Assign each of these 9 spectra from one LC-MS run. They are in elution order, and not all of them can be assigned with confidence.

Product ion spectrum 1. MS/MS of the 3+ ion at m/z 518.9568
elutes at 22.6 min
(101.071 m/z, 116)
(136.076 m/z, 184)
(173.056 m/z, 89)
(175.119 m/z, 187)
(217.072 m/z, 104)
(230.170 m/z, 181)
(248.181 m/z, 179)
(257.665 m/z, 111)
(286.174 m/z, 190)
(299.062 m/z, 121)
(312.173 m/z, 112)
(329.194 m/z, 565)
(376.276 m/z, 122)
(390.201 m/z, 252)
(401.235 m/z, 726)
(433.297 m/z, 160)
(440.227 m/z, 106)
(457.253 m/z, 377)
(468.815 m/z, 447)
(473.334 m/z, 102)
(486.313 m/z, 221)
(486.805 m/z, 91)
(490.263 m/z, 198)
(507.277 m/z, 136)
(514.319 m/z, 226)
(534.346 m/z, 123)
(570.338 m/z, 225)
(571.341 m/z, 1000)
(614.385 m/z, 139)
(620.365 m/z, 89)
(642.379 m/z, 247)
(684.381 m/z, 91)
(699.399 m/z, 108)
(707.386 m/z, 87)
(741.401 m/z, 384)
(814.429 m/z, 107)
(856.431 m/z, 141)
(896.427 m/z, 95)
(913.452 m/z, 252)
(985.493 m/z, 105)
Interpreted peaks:
376.276,y1 +K[TMT6plex]
433.297,y2 +G
534.346,y3 +T
507.277,b3 +[TMT6plex]-GGY
620.365,b4 +I
707.386,b5 +S
101.071,Imm-Q
136.076,Imm-Y
230.170,tag ion
First choice: [TMT6plex]-GGYISGEQTGK[TMT6plex]
Probability correct: 90%
PTMs: a TMT 6/10/11-plex tag on the N-terminus and a TMT 6/10/11-plex tag on K11; Explained intensity: 14%; Source protein: Peroxisomal acyl-coenzyme A oxidase 3 (Acox3, Q63448); Species: Rattus norvegicus
Probably mixed in: [TMT6plex]-GNLGAGNGNLQGPR [z=3] - y1 175.119, y3 329.194, b2 401.235, y4 457.253, b3 514.319, y5 570.338, b4 571.341, b5 642.379, y6 684.381, b6 699.399, y7 741.401

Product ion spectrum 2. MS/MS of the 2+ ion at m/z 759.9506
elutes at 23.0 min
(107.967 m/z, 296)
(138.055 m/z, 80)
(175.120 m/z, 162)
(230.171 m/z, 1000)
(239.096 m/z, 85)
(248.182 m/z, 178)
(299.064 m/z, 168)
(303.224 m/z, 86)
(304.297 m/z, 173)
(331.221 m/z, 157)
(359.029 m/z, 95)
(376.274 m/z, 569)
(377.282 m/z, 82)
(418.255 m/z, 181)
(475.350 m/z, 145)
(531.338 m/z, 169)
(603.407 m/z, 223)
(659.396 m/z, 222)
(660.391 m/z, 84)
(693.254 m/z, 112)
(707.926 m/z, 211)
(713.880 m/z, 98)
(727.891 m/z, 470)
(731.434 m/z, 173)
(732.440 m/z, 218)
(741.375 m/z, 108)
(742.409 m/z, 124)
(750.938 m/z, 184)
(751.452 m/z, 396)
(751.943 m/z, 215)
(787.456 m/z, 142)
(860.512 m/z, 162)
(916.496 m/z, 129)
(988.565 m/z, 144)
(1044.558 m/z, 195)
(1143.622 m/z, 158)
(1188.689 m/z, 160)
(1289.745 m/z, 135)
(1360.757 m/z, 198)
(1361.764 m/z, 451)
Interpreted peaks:
376.274,y1 +K[TMT6plex]
475.350,y2 +V
603.407,y3 +Q
732.440,y4 +E
860.512,y5 +Q
988.565,y6 +Q
1188.689,y8 +SL
331.221,b1 +[TMT6plex]-T
418.255,b2 +S
531.338,b3 +L
659.396,b4 +Q
787.456,b5 +Q
916.496,b6 +E
1044.558,b7 +Q
1143.622,b8 +V
303.224,a1
750.938,prec-H2O++
751.452,prec-NH3++
230.171,tag ion
First choice: [TMT6plex]-TSLQQEQVK[TMT6plex]
Probability correct: 99%
PTMs: a TMT 6/10/11-plex tag on the N-terminus and a TMT 6/10/11-plex tag on K9; Explained intensity: 56%

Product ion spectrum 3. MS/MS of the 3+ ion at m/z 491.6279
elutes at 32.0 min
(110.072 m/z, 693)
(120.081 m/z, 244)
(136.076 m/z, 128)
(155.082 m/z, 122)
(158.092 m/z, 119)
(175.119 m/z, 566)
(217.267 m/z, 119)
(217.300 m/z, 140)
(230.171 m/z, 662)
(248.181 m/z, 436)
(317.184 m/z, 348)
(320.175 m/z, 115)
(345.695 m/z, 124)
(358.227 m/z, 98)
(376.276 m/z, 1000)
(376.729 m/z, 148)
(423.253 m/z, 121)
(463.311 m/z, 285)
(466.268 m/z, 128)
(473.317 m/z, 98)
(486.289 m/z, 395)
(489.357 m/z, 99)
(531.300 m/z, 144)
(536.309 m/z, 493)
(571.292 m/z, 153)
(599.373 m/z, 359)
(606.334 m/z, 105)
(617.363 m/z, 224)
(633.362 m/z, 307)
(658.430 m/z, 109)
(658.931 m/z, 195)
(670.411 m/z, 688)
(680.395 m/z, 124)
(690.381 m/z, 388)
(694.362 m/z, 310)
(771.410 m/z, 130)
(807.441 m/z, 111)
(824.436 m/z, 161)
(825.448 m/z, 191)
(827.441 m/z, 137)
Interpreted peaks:
376.276,y1 +K[TMT6plex]
536.309,y2 +C[Carbamidomethyl]
633.362,y3 +P
317.184,y3++
690.381,y4 +G
345.695,y4++
358.227,b1 +[TMT6plex]-Q
486.289,b2 +Q
599.373,b3 +L
670.411,b4 +A
230.171,tag ion
First choice: [TMT6plex]-QQLAIGPC[Carbamidomethyl]K[TMT6plex]
Probability correct: 99%
PTMs: a TMT 6/10/11-plex tag on the N-terminus, carbamidomethylation on C8 and a TMT 6/10/11-plex tag on K9; Explained intensity: 46%

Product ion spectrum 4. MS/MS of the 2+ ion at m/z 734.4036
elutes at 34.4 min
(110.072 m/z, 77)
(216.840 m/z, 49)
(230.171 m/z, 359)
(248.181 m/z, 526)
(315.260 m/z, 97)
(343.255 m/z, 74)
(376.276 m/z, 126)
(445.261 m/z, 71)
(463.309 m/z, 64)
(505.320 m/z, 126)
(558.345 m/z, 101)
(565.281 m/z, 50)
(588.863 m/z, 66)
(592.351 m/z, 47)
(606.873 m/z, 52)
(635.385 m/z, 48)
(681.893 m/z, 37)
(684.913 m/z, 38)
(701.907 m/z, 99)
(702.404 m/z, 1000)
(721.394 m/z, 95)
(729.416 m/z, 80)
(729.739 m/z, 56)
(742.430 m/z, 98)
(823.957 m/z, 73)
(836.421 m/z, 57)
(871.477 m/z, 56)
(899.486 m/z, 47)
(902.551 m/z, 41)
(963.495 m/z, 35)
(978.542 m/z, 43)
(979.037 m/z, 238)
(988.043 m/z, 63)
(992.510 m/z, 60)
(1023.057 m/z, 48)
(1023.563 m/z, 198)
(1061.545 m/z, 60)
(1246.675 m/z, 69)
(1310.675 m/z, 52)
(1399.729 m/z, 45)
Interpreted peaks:
376.276,y1 +K[TMT6plex]
505.320,y2 +E
343.255,b1 +[TMT6plex]-I
963.495,b6
1061.545,y7-CH4SO
899.486,b6-CH4SO
315.260,a1
702.404,prec-CH4SO++
230.171,tag ion
First choice: [TMT6plex]-IM[Oxidation]QMVDEK[TMT6plex]
Probability correct: 50%
Alternatives: [TMT6plex]-IMQM[Oxidation]VDEK[TMT6plex] (prob. 40%)
Positional isomers that this scan does not fully resolve.
Source protein: Acid ceramidase (Asah1, Q6P7S1); Species: Rattus norvegicus

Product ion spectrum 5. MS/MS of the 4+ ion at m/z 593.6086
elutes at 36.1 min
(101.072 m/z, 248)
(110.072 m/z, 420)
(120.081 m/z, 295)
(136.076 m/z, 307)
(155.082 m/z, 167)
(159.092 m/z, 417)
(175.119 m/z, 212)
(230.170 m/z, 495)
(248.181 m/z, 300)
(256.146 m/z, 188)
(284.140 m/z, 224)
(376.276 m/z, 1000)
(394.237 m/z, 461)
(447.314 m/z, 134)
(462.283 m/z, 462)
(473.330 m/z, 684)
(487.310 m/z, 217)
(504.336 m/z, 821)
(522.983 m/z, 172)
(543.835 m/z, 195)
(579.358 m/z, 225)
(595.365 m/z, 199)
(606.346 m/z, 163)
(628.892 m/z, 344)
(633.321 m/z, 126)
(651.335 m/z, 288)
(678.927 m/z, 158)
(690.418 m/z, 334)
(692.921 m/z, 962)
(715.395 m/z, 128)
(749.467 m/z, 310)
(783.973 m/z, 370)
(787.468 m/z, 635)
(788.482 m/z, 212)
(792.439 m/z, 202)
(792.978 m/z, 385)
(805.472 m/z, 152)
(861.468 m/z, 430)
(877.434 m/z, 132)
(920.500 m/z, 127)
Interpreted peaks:
376.276,y1 +K[TMT6plex]
504.336,y2 +Q
690.418,y3 +W
787.468,y4 +P
394.237,y4++
543.835,b5++
579.358,b6++ +A
628.892,b7++ +V
692.921,b8++ +Q
462.283,b8+++
749.467,b9++ +L
792.978,b10++ +S
487.310,y2-NH3
783.973,b10-H2O++
256.146,internal-PW-CO
284.140,internal-PW
101.072,Imm-Q
159.092,Imm-W
230.170,tag ion
First choice: [TMT6plex]-K[TMT6plex]RDEVAVQLSPWQK[TMT6plex]
Probability correct: 95%
PTMs: a TMT 6/10/11-plex tag on the N-terminus, a TMT 6/10/11-plex tag on K1 and a TMT 6/10/11-plex tag on K14; Explained intensity: 62%

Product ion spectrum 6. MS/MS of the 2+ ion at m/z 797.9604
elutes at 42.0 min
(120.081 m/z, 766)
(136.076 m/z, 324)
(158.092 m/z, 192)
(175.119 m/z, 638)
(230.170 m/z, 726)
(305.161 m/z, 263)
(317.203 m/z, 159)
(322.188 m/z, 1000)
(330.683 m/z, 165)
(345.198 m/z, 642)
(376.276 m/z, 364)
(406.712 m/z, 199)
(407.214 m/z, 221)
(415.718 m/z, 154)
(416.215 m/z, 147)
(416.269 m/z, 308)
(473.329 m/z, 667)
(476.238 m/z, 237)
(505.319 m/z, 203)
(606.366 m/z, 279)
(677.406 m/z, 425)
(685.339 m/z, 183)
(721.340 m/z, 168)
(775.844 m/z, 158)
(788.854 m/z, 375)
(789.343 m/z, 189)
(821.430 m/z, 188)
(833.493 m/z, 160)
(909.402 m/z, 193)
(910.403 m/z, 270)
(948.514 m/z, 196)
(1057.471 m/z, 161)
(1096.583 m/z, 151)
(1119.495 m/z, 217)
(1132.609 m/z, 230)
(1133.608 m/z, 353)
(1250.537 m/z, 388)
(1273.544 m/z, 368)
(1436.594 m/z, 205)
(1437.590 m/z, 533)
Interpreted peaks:
376.276,y1 +K[TMT6plex]
473.329,y2 +P
317.203,b1 +[TMT6plex]-S
821.430,b5
120.081,Imm-F
230.170,tag ion
First choice: [TMT6plex]-SFLEDTTVPK[TMT6plex]
Probability correct: 90%
PTMs: a TMT 6/10/11-plex tag on the N-terminus and a TMT 6/10/11-plex tag on K10; Explained intensity: 22%; Source protein: Rab-like protein 6 (Rabl6, A6JT87); Species: Rattus norvegicus

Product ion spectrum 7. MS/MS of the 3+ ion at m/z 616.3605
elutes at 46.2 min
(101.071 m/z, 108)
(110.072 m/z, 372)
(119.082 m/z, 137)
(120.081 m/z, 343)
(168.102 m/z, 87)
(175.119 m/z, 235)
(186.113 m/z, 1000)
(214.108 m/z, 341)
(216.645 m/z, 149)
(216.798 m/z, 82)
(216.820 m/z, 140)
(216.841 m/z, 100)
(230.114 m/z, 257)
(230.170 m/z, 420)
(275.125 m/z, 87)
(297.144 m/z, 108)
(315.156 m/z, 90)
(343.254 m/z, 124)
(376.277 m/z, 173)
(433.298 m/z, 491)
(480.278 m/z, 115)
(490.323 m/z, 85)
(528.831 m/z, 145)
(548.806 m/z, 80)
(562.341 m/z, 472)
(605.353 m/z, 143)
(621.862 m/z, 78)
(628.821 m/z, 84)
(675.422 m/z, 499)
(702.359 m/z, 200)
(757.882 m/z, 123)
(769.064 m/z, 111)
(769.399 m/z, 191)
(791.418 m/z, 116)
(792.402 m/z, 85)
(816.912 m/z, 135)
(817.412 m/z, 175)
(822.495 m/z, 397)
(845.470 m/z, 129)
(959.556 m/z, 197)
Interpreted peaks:
175.119,y1 +R
528.831,y6++
621.862,y8++ +AD
490.323,b2 +[TMT6plex]-FL
605.353,b3 +D
791.418,b5 +AD
101.071,Imm-Q
120.081,Imm-F
230.170,tag ion
First choice: [TMT6plex]-FLDADK[TMT6plex]PQWLR
Probability correct: 90%
PTMs: a TMT 6/10/11-plex tag on the N-terminus and a TMT 6/10/11-plex tag on K6; Explained intensity: 20%

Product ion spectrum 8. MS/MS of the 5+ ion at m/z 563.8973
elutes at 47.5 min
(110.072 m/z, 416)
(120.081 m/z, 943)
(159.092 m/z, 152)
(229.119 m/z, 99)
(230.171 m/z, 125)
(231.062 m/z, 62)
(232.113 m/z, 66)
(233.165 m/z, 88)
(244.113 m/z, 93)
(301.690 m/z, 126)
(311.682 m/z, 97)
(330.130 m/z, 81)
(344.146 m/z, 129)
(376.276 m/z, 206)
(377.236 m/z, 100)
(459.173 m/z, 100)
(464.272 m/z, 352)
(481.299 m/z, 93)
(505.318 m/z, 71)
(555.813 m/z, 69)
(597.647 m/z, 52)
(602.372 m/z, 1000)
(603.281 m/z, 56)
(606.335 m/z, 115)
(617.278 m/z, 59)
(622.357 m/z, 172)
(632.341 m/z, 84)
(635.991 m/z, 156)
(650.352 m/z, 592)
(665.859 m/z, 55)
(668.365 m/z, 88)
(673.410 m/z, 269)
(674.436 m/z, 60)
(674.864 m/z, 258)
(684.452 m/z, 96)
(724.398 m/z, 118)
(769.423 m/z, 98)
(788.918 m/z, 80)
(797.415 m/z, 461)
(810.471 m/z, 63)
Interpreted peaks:
376.276,y1 +K[TMT6plex]
505.318,y2 +E
602.372,y3 +P
301.690,y3++
673.410,y4 +A
810.471,y5 +H
555.813,y8++ +AQT
606.335,y9++ +T
674.864,y10++ +H
724.398,y11++ +V
788.918,y12++ +E
597.647,y14+++ +DV
635.991,y15+++ +D
377.236,b1 +[TMT6plex]-F
464.272,b2 +S
650.352,b3 +W
797.415,b4 +F
665.859,y10-H2O++
632.341,b3-H2O
622.357,a3
769.423,a4
229.119,internal-ID
231.062,internal-DD
330.130,internal-DDV
344.146,internal-IDD
459.173,internal-DDVE
110.072,Imm-H
120.081,Imm-F
159.092,Imm-W
230.171,tag ion
First choice: [TMT6plex]-FSWFIDDVEVHTAQTHAPEK[TMT6plex]
Probability correct: 99%
PTMs: a TMT 6/10/11-plex tag on the N-terminus and a TMT 6/10/11-plex tag on K20; Explained intensity: 89%

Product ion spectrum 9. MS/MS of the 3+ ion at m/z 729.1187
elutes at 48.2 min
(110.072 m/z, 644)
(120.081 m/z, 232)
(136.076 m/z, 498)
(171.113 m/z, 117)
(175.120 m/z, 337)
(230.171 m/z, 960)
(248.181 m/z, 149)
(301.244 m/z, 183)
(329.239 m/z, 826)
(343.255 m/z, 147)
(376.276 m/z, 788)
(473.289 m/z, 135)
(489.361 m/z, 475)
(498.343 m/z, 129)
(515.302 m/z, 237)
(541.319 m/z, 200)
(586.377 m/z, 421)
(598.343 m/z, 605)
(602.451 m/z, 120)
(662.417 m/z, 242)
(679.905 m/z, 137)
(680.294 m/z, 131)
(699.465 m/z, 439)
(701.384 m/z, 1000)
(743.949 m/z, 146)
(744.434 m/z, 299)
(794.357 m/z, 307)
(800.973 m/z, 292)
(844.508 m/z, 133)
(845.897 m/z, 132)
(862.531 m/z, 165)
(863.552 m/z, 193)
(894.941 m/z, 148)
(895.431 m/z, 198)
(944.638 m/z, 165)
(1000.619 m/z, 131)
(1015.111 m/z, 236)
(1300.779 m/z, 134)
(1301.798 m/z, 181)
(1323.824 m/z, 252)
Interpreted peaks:
175.120,y1 +R
498.343,y4 +PIL
1323.824,y9
662.417,y9++
743.949,y10++ +Y
586.377,b4
699.465,b5 +I
862.531,b6 +Y
844.508,b11++
136.076,Imm-Y
230.171,tag ion
First choice: [TMT6plex]-ATALIYPEELK[TMT6plex]PILR
Probability correct: 90%
PTMs: a TMT 6/10/11-plex tag on the N-terminus and a TMT 6/10/11-plex tag on K11; Explained intensity: 30%

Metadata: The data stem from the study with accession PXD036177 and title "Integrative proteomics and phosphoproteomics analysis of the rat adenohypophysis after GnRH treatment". The sample derives from Rattus norvegicus. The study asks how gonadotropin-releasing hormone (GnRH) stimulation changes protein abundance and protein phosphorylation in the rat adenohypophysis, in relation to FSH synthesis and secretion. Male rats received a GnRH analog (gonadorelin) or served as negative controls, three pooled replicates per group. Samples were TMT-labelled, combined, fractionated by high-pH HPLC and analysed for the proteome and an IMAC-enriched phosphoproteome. Conditions of this sample: material: adenohypophysis; multiplexed conditions: negative control and GnRH (gonadorelin) treated. The peptides come from proteins digested with trypsin. Instrument: Q Exactive HF; fragmentation: HCD.